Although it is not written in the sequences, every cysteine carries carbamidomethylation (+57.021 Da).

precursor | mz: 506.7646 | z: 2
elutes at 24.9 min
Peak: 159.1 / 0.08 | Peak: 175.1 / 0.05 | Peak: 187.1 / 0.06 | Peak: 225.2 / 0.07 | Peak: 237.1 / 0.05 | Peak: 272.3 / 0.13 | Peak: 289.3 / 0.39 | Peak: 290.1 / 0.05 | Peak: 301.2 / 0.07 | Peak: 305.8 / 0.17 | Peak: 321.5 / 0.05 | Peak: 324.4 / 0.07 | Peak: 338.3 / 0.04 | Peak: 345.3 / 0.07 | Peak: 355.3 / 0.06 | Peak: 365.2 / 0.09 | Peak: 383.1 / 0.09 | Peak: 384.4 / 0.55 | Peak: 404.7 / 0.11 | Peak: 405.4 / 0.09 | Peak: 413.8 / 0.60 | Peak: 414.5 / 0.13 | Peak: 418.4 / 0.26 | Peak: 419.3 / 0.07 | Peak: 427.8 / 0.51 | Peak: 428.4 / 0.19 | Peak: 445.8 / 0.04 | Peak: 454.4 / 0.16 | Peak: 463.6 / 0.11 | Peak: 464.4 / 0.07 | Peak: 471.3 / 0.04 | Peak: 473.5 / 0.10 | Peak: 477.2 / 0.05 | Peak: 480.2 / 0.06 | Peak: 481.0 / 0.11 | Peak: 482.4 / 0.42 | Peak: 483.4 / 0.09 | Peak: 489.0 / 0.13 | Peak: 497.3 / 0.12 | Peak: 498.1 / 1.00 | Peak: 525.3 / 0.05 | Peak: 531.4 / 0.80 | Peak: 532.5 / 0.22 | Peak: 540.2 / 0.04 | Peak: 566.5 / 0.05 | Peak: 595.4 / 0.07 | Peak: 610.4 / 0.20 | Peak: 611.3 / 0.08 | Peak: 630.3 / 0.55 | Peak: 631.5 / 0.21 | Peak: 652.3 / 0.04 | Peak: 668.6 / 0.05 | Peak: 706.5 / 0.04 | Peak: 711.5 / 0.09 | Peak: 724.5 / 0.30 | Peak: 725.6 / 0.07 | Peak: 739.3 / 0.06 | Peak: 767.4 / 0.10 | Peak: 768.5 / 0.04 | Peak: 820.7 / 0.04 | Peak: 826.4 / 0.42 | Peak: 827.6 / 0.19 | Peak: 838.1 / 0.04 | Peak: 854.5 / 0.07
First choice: SASHVIENR (almost certain, 99%)
Modified residues: none; Calculated monoisotopic mass: 1011.5098 Da; Precursor mass error: +4.8 ppm; Share of listed intensity explained: 61%; Cleavages seen: 7 of 8
Fragment annotation: b2 at 159.1; y2-NH3 at 272.3; y2 at 289.3; a4 at 355.3; b4-H2O at 365.2; y6++ at 384.4; y3 at 418.4; y3 iso1 at 419.3; y7++ at 427.8; a5 or y8-H2O++ at 454.4; y8++ at 463.6; b5 at 482.4; b5 iso1 at 483.4; precursor-H2O++ at 498.1; y4 at 531.4; y4 iso1 at 532.5; b6 at 595.4; y5 at 630.3; y5 iso1 at 631.5; b7-H2O at 706.5; b7 at 724.5; b7 iso1 at 725.6; y6 at 767.4; y6 iso1 at 768.5; y7 at 854.5

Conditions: Recorded for this sample: material: root nodule bacteroids. Protein digestion was performed with trypsin. The peptide ions were fragmented by CID; the mass spectrometer was LTQ Orbitrap. Expect fragment mass errors of up to 0.5 m/z.